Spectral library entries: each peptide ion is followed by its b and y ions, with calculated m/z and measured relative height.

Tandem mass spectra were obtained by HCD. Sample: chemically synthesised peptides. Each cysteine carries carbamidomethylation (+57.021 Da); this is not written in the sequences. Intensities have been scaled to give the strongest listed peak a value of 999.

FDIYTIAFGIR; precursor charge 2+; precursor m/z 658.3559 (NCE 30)
175.119 : 90 (y_1);
263.103 : 519 (b_2);
288.203 : 20 (y_2);
345.224 : 140 (y_3);
376.187 : 300 (b_3);
492.293 : 260 (y_4);
539.250 : 30 (b_4);
563.330 : 639 (y_5);
640.298 : 40 (b_5);
676.414 : 460 (y_6);
777.462 : 999 (y_7);
940.525 : 999 (y_8);
1053.609 : 220 (y_9);
1168.636 : 90 (y_10)

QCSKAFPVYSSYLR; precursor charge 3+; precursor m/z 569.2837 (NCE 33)
175.119 : 120 (y_1);
288.203 : 40 (y_2);
289.096 : 50 (b_2);
361.668 : 10 (b_6++);
394.701 : 20 (y_6++);
410.195 : 50 (b_7++);
451.266 : 80 (y_3);
459.729 : 20 (b_8++);
492.761 : 80 (y_8++);
504.223 : 10 (b_4);
538.298 : 250 (y_4);
575.261 : 20 (b_5);
625.330 : 689 (y_5);
722.329 : 70 (b_6);
788.394 : 999 (y_6);
789.393 : 360 (y_13++);
887.462 : 170 (y_7);
918.450 : 20 (b_8);
984.515 : 150 (y_8);
1131.583 : 10 (y_9)

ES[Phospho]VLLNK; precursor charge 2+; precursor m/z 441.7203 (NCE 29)
147.113 : 250 (y_1);
244.166 : 50 (y_4++);
261.156 : 889 (y_2);
297.048 : 40 (b_2);
374.240 : 959 (y_3);
396.117 : 30 (b_3);
487.324 : 999 (y_4);
509.201 : 10 (b_4);
586.392 : 100 (y_5);
753.391 : 20 (y_6)

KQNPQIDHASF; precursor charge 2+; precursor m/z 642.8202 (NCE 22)
166.086 : 50 (y_1);
253.118 : 70 (y_2);
257.161 : 50 (b_2);
324.155 : 60 (y_3);
371.204 : 180 (b_3);
461.214 : 100 (y_4);
481.246 : 420 (b_8++);
516.765 : 999 (b_9++);
560.281 : 869 (b_10++);
576.241 : 200 (y_5);
578.773 : 110 (y_10++);
596.315 : 40 (b_5);
689.325 : 60 (y_6);
709.399 : 190 (b_6);
817.384 : 30 (y_7);
824.426 : 160 (b_7);
914.437 : 280 (y_8);
961.485 : 130 (b_8);
1028.480 : 240 (y_9);
1032.522 : 50 (b_9);
1156.538 : 130 (y_10)

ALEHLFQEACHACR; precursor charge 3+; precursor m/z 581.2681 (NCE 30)
175.119 : 130 (y_1);
185.128 : 500 (b_2);
226.119 : 70 (b_4++);
272.126 : 270 (y_4++);
335.150 : 110 (y_2);
352.142 : 260 (y_5++);
387.660 : 120 (y_6++);
406.187 : 500 (y_3);
451.230 : 490 (b_4);
516.211 : 240 (y_8++);
543.246 : 739 (y_4);
564.314 : 310 (b_5);
589.745 : 999 (y_9++);
646.287 : 909 (y_10++);
703.276 : 749 (y_5);
711.382 : 160 (b_6);
714.817 : 769 (y_11++);
774.313 : 360 (y_6);
779.338 : 490 (y_12++);
839.441 : 120 (b_7);
903.356 : 370 (y_7);
968.484 : 150 (b_8);
1031.415 : 130 (y_8);
1039.521 : 160 (b_9);
1178.483 : 160 (y_9)

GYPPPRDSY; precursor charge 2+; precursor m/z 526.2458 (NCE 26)
221.092 : 20 (b_2);
367.677 : 30 (y_6++);
416.203 : 999 (y_7++);
637.294 : 20 (y_5);
734.347 : 100 (y_6);
831.400 : 120 (y_7)

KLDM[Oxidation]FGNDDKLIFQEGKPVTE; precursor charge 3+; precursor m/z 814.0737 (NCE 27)
148.060 : 999 (y_1);
242.186 : 166 (b_2);
249.108 : 583 (y_2);
357.213 : 166 (b_3);
445.229 : 666 (y_4);
504.249 : 166 (b_4);
590.769 : 166 (b_10++);
630.346 : 416 (y_6);
647.311 : 916 (b_11++);
651.317 : 166 (b_5);
703.853 : 666 (b_12++);
759.388 : 583 (y_7);
777.387 : 250 (b_13++);
841.416 : 83 (b_14++);
887.447 : 416 (y_8);
895.452 : 83 (y_16++);
905.938 : 166 (b_15++);
937.408 : 250 (b_8);
968.986 : 83 (y_17++);
998.496 : 333 (b_17++);
1034.515 : 832 (y_9);
1042.504 : 83 (y_18++);
1052.435 : 416 (b_9);
1096.556 : 250 (b_19++);
1147.599 : 333 (y_10);
1156.559 : 166 (y_20++)